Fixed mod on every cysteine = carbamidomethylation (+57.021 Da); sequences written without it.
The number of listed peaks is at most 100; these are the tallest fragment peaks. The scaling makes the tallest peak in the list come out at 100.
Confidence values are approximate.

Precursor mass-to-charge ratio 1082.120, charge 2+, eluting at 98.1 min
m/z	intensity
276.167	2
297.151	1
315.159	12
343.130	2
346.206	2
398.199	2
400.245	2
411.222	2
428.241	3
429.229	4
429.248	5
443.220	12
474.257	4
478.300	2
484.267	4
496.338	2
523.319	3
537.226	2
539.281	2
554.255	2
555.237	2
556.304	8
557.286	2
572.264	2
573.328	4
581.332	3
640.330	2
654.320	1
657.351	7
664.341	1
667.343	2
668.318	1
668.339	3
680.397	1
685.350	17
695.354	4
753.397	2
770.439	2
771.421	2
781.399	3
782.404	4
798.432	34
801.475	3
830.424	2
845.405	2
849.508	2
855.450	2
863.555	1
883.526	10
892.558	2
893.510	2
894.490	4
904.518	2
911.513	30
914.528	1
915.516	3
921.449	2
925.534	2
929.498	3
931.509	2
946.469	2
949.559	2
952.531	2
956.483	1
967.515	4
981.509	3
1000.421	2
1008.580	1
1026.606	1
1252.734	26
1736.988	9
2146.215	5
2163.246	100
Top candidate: ISNIQEILPLLEQVVQAGAK
ID confidence: highly likely, 90%
Matched intensity: 44%; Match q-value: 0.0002; Observed mass: 2162.225 Da
Explained peaks: b3-H2O = 297.151, b3 = 315.159, y4 = 346.206, b4-NH3 = 411.222, b4 = 428.241, int SNIQ = 443.220, y5 = 474.257, b5-NH3 = 539.281, b5 = 556.304, y6 = 573.328, a6 = 657.351, b6-H2O = 667.343, b6-NH3 = 668.318, int PLLEQV = 680.397, b6 = 685.350, a7 = 770.439, b7-NH3 = 781.399, b7 = 798.432, b8-H2O = 893.510, b8-NH3 = 894.490, b8 = 911.513, y9 = 929.498, b9 = 1008.580, y12 = 1252.734

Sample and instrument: The proteins were cleaved with trypsin.